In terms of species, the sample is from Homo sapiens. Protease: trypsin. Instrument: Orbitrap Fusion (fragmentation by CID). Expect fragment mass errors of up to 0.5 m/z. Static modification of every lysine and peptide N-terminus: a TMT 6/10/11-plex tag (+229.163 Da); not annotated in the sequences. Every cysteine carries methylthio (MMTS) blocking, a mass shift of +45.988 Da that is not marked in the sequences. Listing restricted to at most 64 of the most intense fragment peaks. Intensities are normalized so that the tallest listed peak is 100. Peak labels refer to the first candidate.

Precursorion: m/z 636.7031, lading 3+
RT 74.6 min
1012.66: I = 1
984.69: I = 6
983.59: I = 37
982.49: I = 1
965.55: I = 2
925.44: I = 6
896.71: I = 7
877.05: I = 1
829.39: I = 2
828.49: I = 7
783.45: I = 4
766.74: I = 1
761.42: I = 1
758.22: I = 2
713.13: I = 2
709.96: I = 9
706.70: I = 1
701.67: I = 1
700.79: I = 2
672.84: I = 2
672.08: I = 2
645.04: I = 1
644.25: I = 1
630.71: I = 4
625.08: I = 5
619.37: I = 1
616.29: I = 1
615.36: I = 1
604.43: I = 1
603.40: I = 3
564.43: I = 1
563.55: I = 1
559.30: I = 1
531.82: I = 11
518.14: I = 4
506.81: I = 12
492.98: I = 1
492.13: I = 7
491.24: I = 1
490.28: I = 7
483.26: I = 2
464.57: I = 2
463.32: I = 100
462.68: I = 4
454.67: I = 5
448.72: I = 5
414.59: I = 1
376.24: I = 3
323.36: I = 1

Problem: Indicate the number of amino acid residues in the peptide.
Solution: 13 residues.

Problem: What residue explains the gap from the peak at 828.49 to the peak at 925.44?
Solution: A gap of 96.95 fits proline (P), residue mass 97.05.

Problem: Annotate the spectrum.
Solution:
376.24: y1 +K
490.28: y2 +N
603.40: y3 +L
828.49: y5 +PQ
925.44: y6 +P
463.32: y6^2
506.81: y7^2 +S
783.45: b5
448.72: b6^2 +L
983.59: b7 +S
709.96: b11^2
483.26: b7-18^2
531.82: b8-18^2
630.71: precursor-18^3
491.24: y2 13C
604.43: y3 13C
829.39: y5 13C
984.69: b7 13C

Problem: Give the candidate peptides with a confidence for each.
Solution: {"VSYGFLSPPQLNK": "confident"}